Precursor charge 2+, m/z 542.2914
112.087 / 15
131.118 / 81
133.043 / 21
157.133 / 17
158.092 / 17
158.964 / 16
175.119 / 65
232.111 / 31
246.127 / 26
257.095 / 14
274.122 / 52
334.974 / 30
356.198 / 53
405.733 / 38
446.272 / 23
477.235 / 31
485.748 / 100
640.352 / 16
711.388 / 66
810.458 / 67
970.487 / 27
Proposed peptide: LC(cam)VAH(cam)GITR [0.75]
Fragment matches:
112.087 / 15 (R-17 immonium)
131.118 / 81 (?)
133.043 / 21 (C(cam) immonium)
157.133 / 17 (?)
158.092 / 17 (y1-17)
158.964 / 16 (?)
175.119 / 65 (y1)
232.111 / 31 (?)
246.127 / 26 (a2)
257.095 / 14 (?)
274.122 / 52 (b2)
334.974 / 30 (?)
356.198 / 53 (y6^2)
405.733 / 38 (y7^2)
446.272 / 23 (y4)
477.235 / 31 (y8-17^2)
485.748 / 100 (y8^2)
640.352 / 16 (y5)
711.388 / 66 (y6)
810.458 / 67 (y7)
970.487 / 27 (y8)

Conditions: Sample origin: Rattus norvegicus. Sample conditions: method: nanoLC-MS/MS, data-dependent acquisition, label-free. The protein sample was treated with trypsin for digestion.